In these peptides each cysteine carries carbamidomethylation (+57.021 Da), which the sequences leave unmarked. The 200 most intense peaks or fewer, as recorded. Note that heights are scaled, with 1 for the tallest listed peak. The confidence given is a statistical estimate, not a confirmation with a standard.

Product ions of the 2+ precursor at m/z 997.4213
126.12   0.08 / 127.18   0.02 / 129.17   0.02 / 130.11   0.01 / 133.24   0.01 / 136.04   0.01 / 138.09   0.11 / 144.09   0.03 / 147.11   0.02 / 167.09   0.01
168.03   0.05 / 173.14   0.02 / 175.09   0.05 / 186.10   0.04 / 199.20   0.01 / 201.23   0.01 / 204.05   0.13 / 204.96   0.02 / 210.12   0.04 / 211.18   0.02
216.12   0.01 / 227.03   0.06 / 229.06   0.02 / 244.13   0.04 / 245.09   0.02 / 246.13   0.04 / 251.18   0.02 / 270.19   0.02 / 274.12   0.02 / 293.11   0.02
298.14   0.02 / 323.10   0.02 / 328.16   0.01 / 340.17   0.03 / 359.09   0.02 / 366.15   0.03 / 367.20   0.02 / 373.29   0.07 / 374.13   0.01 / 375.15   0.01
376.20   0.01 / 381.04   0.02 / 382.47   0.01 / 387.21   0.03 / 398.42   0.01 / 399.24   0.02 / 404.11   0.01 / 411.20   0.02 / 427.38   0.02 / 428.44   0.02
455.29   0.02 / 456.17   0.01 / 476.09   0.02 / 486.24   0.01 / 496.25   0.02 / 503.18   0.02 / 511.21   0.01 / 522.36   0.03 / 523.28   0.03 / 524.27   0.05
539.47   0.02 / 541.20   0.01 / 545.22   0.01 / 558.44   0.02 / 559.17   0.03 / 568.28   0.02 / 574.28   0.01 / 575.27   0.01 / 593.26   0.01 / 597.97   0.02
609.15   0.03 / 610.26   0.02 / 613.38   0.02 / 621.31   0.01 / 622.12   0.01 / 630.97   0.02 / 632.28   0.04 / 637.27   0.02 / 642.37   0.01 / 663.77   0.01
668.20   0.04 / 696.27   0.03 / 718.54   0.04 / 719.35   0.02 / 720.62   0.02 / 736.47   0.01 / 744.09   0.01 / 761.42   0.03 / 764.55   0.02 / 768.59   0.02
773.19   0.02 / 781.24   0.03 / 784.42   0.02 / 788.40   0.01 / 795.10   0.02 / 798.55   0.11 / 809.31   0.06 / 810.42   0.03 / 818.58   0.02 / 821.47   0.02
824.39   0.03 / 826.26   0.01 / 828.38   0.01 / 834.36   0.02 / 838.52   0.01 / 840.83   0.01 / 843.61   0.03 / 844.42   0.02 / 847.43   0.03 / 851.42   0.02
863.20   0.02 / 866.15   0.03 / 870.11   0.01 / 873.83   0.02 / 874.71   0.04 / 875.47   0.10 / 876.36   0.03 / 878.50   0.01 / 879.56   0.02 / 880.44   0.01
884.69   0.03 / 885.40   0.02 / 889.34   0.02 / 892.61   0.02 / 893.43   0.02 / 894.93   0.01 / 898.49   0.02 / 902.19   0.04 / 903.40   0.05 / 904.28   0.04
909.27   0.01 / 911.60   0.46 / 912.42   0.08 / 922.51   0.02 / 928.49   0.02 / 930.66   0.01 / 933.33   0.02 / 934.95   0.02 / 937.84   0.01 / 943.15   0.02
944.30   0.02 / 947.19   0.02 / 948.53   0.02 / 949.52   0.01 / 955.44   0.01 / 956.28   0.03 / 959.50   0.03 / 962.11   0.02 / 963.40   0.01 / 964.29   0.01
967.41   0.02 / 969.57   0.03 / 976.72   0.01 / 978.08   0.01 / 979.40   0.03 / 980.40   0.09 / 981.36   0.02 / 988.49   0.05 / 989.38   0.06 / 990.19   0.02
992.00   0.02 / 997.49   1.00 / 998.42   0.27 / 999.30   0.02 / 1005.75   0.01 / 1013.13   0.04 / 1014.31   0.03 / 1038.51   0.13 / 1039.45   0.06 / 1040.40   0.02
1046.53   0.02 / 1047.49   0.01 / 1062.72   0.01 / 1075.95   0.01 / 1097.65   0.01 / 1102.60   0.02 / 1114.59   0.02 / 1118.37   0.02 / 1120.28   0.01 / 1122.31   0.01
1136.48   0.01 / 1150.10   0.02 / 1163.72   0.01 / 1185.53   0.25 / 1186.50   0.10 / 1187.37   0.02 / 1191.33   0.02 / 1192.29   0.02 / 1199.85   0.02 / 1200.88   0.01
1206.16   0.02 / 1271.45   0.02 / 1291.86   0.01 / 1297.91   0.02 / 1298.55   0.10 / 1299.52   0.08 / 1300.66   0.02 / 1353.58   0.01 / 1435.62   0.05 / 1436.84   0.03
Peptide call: GDPECHLFYNEQ[Deamidated]QEAR (80%) / GDPECHLFYNEQQ[Deamidated]EAR (10%)
Localization is not certain.
Source protein: Insulin-like growth factor-binding protein 2 (IGFBP2, P18065); Residues: 302-317; Species: Homo sapiens; Observed mass: 1992.828 Da
Interpreted peaks for the first candidate:
911.60 → y(14)++
1185.53 → y(9)
1038.51 → y(8)
798.55 → y(12)++
1186.50 → y(9) isotope
1298.55 → y(10)
875.47 → y(7)
1299.52 → y(10) isotope
809.31 → b(7)
1039.45 → y(8) isotope
989.38 → p-NH3++
175.09 → y(1)
988.49 → p-H2O++
1435.62 → y(11)
718.54 → y(11)++
246.13 → y(2)
632.28 → y(5)
668.20 → a(6)
761.42 → y(6)
876.36 → y(7) isotope
559.17 → b(5)
810.42 → b(7) isotope
956.28 → b(8)
696.27 → b(6)
270.19 → b(3)
503.18 → y(4)
173.14 → b(2)
486.24 → y(4)-NH3
375.15 → y(3)
136.04 → immonium Y
541.20 → b(5)-H2O

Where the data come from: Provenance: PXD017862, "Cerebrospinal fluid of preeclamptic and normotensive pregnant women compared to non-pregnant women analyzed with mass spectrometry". Material from Homo sapiens was analysed. Recorded for this sample: material: cerebrospinal fluid; clinical group: non-pregnant. Enzyme: trypsin. Setup: Orbitrap Fusion Lumos, HCD. Expect fragment mass errors of up to 0.5 m/z.